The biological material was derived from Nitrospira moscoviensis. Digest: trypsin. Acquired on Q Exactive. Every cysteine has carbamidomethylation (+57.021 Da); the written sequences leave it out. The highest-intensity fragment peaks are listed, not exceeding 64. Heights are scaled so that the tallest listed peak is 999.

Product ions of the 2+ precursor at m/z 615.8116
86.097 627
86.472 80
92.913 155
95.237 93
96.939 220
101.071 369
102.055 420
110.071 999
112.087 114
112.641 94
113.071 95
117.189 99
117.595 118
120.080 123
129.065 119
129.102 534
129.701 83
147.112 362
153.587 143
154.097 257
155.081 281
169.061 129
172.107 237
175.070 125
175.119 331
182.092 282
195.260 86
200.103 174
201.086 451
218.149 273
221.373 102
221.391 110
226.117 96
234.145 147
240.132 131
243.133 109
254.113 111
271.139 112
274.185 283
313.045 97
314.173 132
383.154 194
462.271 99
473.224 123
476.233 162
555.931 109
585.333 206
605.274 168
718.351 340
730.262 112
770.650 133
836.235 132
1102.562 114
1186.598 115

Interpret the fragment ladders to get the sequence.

Precursor record: m/z 615.8116 | charge 2+ | neutral mass 1229.609 Da.

Series: y; read from: C-terminus; start: water plus a proton (19.018):
y1 147.112: +128.094 = K
y2 218.149: +71.037 = A
y4 476.233: +258.084 = possibly E + E
y5 605.274: +129.041 = E
y6 718.351: +113.077 = L/I
y? 1102.562: +384.211 = residues not identified by this step
Last y ion to MH+: 128.05 = Q

b ions in order from the N-terminus, measured from a proton (1.007):
b2 200.103: +199.096 = possibly A + Q (order not shown)
b3 271.139: +71.036 = A

b 200.103 plus y 1102.562 differs from the neutral mass plus two protons by 71.04 = A
b 271.139 plus y 718.351 differs from the neutral mass plus two protons by 242.13 = possibly E + L/I, or K + N (order not shown)

That gives QAA[gap 242.13]LE[gap 258.084]AK; these steps do not settle the rest. Mass does not tell L from I, so L stands for either.

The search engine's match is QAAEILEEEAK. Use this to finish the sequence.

EI weighs 242.127, for the gap of 242.13.
EE weighs 258.085, for the gap of 258.084.
The peptide's calculated mass is 1229.614 Da.

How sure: 99%
Ion assignments:
- 86.097: imm L/I
- 101.071: a1
- 102.055: imm E
- 129.102: y1-H2O
- 147.112: y1
- 172.107: a2
- 182.092: b2-H2O
- 200.103: b2
- 218.149: y2
- 254.113: b3-NH3
- 271.139: b3
- 383.154: b4-NH3
- 476.233: y4
- 605.274: y5
- 718.351: y6
- 1102.562: y10